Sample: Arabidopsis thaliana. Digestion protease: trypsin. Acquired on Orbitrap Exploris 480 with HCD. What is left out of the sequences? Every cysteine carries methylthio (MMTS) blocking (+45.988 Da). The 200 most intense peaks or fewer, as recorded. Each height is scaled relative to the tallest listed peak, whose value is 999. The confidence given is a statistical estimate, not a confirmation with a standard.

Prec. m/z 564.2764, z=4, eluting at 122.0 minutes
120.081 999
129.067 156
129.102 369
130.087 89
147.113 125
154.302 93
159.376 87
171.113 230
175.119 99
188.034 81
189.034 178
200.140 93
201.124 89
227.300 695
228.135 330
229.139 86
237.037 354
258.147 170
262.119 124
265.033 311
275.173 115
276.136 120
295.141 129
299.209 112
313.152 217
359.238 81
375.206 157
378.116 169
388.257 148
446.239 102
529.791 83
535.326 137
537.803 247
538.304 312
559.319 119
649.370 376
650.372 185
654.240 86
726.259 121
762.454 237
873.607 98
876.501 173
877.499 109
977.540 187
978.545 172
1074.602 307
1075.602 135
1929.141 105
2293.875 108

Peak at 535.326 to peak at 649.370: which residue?
The gap comes to 114.044. The residue that fits is asparagine (N), residue mass 114.043.

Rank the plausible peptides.
DCLSNFQVAGVPTNINFLQK, probability 90%

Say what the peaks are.
m/z 120.081: Imm-F
m/z 129.067: internal AG
m/z 129.102: y1-H2O
m/z 130.087: y1-NH3
m/z 147.113: y1
m/z 171.113: internal VA
m/z 200.140: internal QV-CO
m/z 201.124: internal LS
m/z 228.135: internal QV
m/z 229.139: internal QV M+1
m/z 237.037: a2
m/z 258.147: y2-NH3
m/z 262.119: internal NF
m/z 265.033: b2
m/z 275.173: y2
m/z 276.136: internal FQ
m/z 295.141: internal PTN-H2O
m/z 313.152: internal PTN
m/z 375.206: internal FQV
m/z 378.116: b3
m/z 388.257: y3
m/z 446.239: internal FQVA
m/z 535.326: y4
m/z 537.803: y9²⁺
m/z 538.304: y9²⁺ M+1
m/z 649.370: y5
m/z 650.372: y5 M+1
m/z 726.259: b6
m/z 762.454: y6
m/z 876.501: y7
m/z 877.499: y7 M+1
m/z 977.540: y8
m/z 978.545: y8 M+1
m/z 1074.602: y9
m/z 1075.602: y9 M+1

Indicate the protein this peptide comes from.
Methylcrotonoyl-CoA carboxylase subunit alpha, mitochondrial (MCCA, Q42523), residues 443 to 462; number of other genes with the same peptide: 2.

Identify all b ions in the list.
b2, b3 and b6.

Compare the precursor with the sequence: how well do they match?
That is an error of -7.0 ppm, since the calculated m/z is 564.2803.

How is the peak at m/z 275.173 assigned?
m/z 275.173 is labelled y2, which refers to the last 2 residues (QK), charge 1+.